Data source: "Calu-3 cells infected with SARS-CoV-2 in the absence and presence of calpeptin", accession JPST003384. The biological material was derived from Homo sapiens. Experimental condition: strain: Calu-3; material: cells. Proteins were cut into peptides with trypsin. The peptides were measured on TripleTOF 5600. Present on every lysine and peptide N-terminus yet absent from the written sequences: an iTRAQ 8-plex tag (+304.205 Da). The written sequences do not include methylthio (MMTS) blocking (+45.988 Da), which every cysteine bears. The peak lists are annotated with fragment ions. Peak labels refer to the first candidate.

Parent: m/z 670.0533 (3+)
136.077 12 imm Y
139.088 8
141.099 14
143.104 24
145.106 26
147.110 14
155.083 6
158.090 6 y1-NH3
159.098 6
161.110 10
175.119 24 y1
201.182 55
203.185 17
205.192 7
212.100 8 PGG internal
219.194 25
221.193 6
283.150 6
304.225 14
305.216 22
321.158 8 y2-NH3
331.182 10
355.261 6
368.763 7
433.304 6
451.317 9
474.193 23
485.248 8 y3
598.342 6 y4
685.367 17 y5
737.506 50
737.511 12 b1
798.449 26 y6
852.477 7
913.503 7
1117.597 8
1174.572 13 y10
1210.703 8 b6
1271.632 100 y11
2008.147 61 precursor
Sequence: KPGGFDISLFYR (secure, 99%)
Precursor error: -1.1 ppm
Bond coverage: 7 of 11
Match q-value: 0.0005
Protein match: X-ray repair cross-complementing protein 6 (XRCC6, P12956)
Position in protein: 207-218
Protein's organism: Homo sapiens